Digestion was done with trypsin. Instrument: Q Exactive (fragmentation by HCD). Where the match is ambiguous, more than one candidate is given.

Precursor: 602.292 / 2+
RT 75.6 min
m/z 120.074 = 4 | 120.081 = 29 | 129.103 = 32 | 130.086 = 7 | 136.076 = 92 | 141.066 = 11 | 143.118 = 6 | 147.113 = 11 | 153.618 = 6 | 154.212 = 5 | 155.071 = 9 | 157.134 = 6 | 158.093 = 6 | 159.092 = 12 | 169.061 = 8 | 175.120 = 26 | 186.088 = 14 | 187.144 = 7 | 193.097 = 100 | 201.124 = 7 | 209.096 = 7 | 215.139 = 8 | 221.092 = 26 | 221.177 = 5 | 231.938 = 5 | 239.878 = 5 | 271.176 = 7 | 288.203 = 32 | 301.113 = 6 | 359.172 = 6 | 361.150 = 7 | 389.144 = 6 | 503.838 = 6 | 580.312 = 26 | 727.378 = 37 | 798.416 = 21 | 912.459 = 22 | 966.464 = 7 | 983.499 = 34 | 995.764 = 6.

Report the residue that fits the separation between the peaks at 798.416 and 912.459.
Observed difference: 114.043. Matching residue: asparagine (N). Residue mass: 114.043.

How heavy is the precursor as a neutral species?
(m/z − 1.00728) × 2 = 1202.569 Da.

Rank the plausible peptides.
* GYANAFYEIR 0.99

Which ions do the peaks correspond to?
120.081 -> immonium F, 136.076 -> immonium Y, 158.093 -> y1-NH3, 175.120 -> y1, 186.088 -> internal-AN, 193.097 -> a2, 221.092 -> b2, 271.176 -> y2-NH3, 288.203 -> y2, 389.144 -> b4-NH3, 580.312 -> y4, 727.378 -> y5, 798.416 -> y6, 912.459 -> y7, 966.464 -> y8-NH3, 983.499 -> y8

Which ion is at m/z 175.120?
Peak at m/z 175.120, assigned y1: the last residue (R), charge 1+.

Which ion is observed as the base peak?
The peak at m/z 193.097 comes from a2, that is, the first 2 residues (GY), charge 1+, minus CO.

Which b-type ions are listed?
b2.

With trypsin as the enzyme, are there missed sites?
Zero missed sites.